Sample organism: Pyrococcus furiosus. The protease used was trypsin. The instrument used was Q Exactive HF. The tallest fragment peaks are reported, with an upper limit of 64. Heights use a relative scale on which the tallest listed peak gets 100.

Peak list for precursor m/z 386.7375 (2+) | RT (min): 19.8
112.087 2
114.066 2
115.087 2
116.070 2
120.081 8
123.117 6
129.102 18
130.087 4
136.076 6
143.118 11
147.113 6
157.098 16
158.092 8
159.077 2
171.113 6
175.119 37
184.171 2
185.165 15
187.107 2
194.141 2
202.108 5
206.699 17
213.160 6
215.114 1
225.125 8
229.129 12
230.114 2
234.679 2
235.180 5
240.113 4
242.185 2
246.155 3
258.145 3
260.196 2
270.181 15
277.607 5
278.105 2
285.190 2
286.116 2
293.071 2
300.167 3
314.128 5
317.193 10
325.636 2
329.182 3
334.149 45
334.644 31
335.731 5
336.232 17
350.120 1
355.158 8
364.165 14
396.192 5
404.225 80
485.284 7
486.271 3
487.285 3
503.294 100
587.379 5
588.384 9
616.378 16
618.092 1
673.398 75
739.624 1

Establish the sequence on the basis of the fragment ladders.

For precursor m/z 386.7375 and charge 2+: neutral mass 771.460 Da.

y series from the C-terminal end, starting value H2O + H+ (19.018):
y1 175.119: +156.101 = R
y2 246.155: +71.036 = A
y3 317.193: +71.038 = A
y4 404.225: +87.032 = S
y5 503.294: +99.069 = V
y6 616.378: +113.084 = L/I
y7 673.398: +57.020 = G
From the end of the y ladder to the whole peptide (MH+): 99.07 = V

b series read N-terminus first; origin at a proton (1.007):
b? 157.098: +156.091 = a gap (could be R, or G + V, in either order)
b? 270.181: +113.083 = L/I

Sequence matched: VGIVSAAR (theoretical mass 771.460 Da). These steps cannot tell L from I.

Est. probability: 0.99
Peak assignments:
112.09 → R-NH3 immonium
129.10 → a2
143.12 → int(GI-CO)
157.10 → b2
158.09 → y1-NH3
159.08 → int(SA)
171.11 → int(GI)
175.12 → y1
185.17 → int(IV-CO)
187.11 → int(VS)
213.16 → int(IV)
229.13 → y2-NH3
230.11 → int(SAA)
242.19 → a3
246.16 → y2
258.15 → int(VSA)
270.18 → b3
300.17 → y3-NH3
317.19 → y3
329.18 → int(VSAA)
404.23 → y4
485.28 → y5-H2O
486.27 → y5-NH3
503.29 → y5
616.38 → y6
673.40 → y7